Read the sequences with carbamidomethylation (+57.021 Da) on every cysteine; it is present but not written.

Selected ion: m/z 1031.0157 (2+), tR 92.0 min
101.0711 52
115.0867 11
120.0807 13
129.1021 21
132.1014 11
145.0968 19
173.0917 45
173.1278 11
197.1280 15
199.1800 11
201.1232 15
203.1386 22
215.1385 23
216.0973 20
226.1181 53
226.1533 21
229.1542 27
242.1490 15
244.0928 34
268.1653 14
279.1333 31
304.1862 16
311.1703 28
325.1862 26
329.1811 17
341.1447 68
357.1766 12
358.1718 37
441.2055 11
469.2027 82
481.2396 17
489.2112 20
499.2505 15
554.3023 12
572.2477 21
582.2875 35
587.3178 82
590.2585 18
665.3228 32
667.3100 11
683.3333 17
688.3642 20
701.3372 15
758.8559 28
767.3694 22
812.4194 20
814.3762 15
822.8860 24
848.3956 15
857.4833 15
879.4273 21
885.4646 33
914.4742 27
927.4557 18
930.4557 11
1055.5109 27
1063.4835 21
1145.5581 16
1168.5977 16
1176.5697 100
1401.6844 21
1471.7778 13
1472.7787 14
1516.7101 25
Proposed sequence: ISQCTPKVDFPQDQLTAL, probability 99%
Molecular formula: C90H145N23O30S | Matched intensity: 55% | Bond coverage: 12 of 17 | From protein: Malate dehydrogenase, mitochondrial (MDH2, P40926) | Location: 209-226
Peak identities: 101.07 (imm Q), 120.08 (imm F), 132.10 (y1), 173.13 (a2), 201.12 (b2), 203.14 (y2), 304.19 (y3), 311.17 (b3-H2O), 329.18 (b3), 341.14 (internal PQD), 357.18 (internal DQL), 469.20 (internal PQDQ), 489.21 (b4), 572.25 (b5-H2O), 582.29 (internal PQDQL), 587.32 (internal PKVDF), 590.26 (b5), 683.33 (internal PQDQLT), 701.34 (b12++), 758.86 (b13++), 814.38 (b14-NH3++), 822.89 (b14++), 879.43 (b15++), 885.46 (y8), 914.47 (b8), 1176.57 (b10), 1401.68 (b12), 1471.78 (y13), 1472.78 (y13 isotope), 1516.71 (b13)

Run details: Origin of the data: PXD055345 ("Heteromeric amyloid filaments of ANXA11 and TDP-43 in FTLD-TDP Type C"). Sample origin: Homo sapiens. Peptides were produced with chymotrypsin as the protease. Precursors were fragmented using HCD; instrument: Q Exactive Plus.